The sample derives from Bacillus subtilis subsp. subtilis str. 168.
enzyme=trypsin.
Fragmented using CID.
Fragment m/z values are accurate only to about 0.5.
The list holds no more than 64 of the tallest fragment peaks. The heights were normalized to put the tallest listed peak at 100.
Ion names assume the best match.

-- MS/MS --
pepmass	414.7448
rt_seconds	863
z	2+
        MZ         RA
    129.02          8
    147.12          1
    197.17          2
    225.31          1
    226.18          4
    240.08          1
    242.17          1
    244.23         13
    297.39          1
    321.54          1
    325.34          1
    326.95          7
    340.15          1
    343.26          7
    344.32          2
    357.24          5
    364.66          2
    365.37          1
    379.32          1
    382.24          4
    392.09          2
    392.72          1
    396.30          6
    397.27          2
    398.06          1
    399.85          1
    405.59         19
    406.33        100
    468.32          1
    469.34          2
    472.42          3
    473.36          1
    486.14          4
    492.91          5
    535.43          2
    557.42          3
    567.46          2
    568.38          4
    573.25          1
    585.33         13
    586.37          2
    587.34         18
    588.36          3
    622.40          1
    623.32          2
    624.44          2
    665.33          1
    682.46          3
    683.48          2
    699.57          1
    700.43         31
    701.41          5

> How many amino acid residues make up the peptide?
Residues: 7.

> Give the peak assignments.
y2-H2O+ (226.18), y2+ (244.23), y3+ (343.26), b3+ (357.24), precursor-H2O++ (405.59), y4+ (472.42), y4+ isotope (473.36), a5+ (557.42), b5-H2O+ (567.46), b5-NH3+ (568.38), b5+ (585.33), b5+ isotope (586.37), y5+ (587.34), y5+ isotope (588.36), y6+ (700.43), y6+ isotope (701.41)

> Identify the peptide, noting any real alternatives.
KIDEVPK (prob. 0.99)

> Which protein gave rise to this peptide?
Putative phosphatase YxeH (yxeH, P54947), residues 140 to 146.

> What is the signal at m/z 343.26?
The peak at m/z 343.26 is the ion y3+, which here means the last 3 residues (VPK), charge 1+.

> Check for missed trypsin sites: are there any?
1, on the C-terminal side of K1.